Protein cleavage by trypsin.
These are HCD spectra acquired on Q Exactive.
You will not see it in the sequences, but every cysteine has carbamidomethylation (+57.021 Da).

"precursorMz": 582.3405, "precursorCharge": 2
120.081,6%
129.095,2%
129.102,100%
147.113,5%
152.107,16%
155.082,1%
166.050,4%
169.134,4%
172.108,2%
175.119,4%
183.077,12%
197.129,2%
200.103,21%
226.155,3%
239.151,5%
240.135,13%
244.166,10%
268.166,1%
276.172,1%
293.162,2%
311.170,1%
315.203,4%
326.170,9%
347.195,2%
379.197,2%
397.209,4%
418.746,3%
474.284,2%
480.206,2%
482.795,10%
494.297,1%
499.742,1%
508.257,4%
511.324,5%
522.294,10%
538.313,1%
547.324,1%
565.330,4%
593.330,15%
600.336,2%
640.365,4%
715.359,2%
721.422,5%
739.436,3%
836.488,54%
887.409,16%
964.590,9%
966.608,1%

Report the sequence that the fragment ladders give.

A precursor at m/z 582.3405 with charge 2+ means a neutral mass of 1162.666 Da.

y series | from C-terminus | start H2O + H+ (19.018):
y1 147.113: +128.095 = K
y2 244.166: +97.053 = P
y3 315.203: +71.037 = A
y ion 511.324: +196.121 = a gap that fits P + V (order open)
y ion 640.365: +129.041 = E
y ion 739.436: +99.071 = V
y ion 836.488: +97.052 = P
y ion 964.590: +128.102 = K
MH+ exceeds the last y ion by 199.08, corresponding to a gap that fits A + Q (order open)

Reading, N- to C-terminus: (199.08 Da)KPVE(196.121 Da)APK (unresolved stretches are given as masses).

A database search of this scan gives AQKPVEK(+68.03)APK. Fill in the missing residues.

AQ accounts for the 199.08 gap (calc. 199.096).
K(+68.03) accounts for the 196.121 gap (calc. 196.121).
Total: 1162.671 Da calculated, 1162.666 Da from the precursor.

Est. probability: 99%
Fragment annotation: 129.102: y1-H2O, 147.113: y1, 172.108: a2, 183.077: b2-NH3, 200.103: b2, 226.155: y2-H2O, 244.166: y2, 311.170: b3-NH3, 315.203: y3, 326.170: internal PVE, 379.197: internal EK(+68.03)A-H2O, 397.209: internal EK(+68.03)A, 418.746: y7++, 474.284: y8-NH3++, 482.795: y8++, 494.297: y4-NH3, 511.324: y4, 522.294: internal PVEK(+68.03), 538.313: y9-NH3++, 593.330: internal PVEK(+68.03)A, 640.365: y5, 721.422: y6-H2O, 739.436: y6, 836.488: y7, 964.590: y8